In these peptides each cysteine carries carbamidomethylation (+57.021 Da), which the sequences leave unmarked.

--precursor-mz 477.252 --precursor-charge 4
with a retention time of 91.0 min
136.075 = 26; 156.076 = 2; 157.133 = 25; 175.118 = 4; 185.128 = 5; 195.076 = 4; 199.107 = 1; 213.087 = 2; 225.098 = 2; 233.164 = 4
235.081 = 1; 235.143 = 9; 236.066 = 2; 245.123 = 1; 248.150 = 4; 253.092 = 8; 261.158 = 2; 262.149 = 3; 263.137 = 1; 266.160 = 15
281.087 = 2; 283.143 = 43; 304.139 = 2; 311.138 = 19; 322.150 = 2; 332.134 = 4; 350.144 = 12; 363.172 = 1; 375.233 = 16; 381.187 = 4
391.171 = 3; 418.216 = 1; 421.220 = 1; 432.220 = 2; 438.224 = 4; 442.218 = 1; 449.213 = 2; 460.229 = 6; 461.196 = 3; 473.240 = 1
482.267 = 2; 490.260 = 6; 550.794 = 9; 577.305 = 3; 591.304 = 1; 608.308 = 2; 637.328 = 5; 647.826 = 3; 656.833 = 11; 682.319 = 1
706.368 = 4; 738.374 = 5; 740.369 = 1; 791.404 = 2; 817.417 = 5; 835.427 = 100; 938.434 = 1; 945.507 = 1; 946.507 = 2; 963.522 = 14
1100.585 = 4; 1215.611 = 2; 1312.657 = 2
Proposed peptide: ALFYVPDHKPTFDLSR (prob. 0.99)
Elemental formula: C90H132N22O24
Bonds covered: 13 of 15
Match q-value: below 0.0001
Protein: TRAP1 (MEDL_12079, A0A8S3QNR0)
Residues: 362-377
Taxon: Mytilus edulis
Measured neutral mass: 1904.979 Da
Residues whose order the peaks leave open: A1-L2, F3-Y4
Fragment ions: 136.075 (Y immonium), 157.133 (a2), 175.118 (y1), 185.128 (b2), 199.107 (PT internal), 213.087 (PD internal), 225.098 (DH-CO internal), 233.164 (LF-CO internal), 235.143 (YV-CO internal), 245.123 (y2-NH3), 253.092 (DH internal), 261.158 (LF internal), 262.149 (y2), 263.137 (YV internal), 266.160 (HK internal), 283.143 (FY-CO internal), 311.138 (FY internal), 350.144 (PDH internal), 375.233 (y3), 381.187 (DHK internal), 418.216 (y7++), 438.224 (y11+++), 449.213 (VPDH internal), 482.267 (y8++), 490.260 (y4), 550.794 (y9++), 608.308 (y10++), 637.328 (y5), 647.826 (y11-H2O++), 656.833 (y11++), 706.368 (y12++), 738.374 (y6), 817.417 (y7-H2O), 835.427 (y7), 945.507 (y8-H2O), 963.522 (y8), 1100.585 (y9), 1215.611 (y10), 1312.657 (y11)

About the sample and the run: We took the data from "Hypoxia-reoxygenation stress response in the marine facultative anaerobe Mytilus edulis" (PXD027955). In terms of species, the sample is from Mytilus edulis. Sample details: material: digestive gland mitochondria; extract: phosphoprotein enrichment; treatment: normoxic control. Proteolysis was carried out with trypsin. Which instrument? Q Exactive.